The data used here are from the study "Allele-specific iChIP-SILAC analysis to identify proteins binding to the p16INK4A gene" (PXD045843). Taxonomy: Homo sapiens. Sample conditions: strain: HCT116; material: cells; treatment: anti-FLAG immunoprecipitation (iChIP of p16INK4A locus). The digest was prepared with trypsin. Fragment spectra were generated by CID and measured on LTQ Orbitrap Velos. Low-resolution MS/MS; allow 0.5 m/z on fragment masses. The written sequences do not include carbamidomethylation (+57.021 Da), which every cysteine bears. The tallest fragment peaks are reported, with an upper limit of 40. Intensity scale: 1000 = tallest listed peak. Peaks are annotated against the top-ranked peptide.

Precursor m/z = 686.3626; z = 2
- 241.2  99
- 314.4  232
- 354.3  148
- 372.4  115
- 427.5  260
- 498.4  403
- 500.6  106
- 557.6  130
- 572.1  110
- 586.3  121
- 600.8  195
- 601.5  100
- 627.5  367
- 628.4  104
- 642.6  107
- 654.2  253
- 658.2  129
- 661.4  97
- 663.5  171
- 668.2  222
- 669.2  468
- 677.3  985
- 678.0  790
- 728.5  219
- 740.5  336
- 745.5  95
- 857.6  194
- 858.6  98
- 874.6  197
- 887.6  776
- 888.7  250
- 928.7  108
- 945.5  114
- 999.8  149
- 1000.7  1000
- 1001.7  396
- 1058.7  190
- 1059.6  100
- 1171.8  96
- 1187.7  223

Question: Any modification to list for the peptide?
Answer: Yes, modified as follows: oxidation on M6 and a heavy SILAC label on R12.

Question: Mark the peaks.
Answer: y2 +ER(+10.01) 314.4, y3 +L 427.5, y4 +A 498.4, y5 +E 627.5, y6 +L 740.5, y7 +M(+15.99) 887.6, y8 +I 1000.7, y9^2 +I 557.6, y11^2 +NS 658.2, b4 372.4, b7 +IM(+15.99)L 745.5, b8 +E 874.6, b9 +A 945.5, b10 +L 1058.7, b11 +E 1187.7, b3-18 241.2, b4-18 354.3, b7-17 728.5, b8-17 857.6, p-18^2 677.3, y5 13C 628.4, b8-17 13C 858.6, y7 13C 888.7, y8 13C 1001.7, b10 13C 1059.6

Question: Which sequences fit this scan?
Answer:
1. GNSIIM(+15.99)LEALER(+10.01) - almost certain

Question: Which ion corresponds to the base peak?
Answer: m/z 1000.7 is identified as y8, representing the last 8 residues (IMLEALER), charge 1+.

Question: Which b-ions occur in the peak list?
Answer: b4, b7, b8, b9, b10 and b11.

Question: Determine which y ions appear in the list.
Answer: y2, y3, y4, y5, y6, y7, y8, y9 and y11.

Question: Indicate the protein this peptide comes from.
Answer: Putative small nuclear ribonucleoprotein G-like protein 15 (SNRPGP15, A8MWD9), residues 64 to 75 (other genes whose proteins hold it: 1).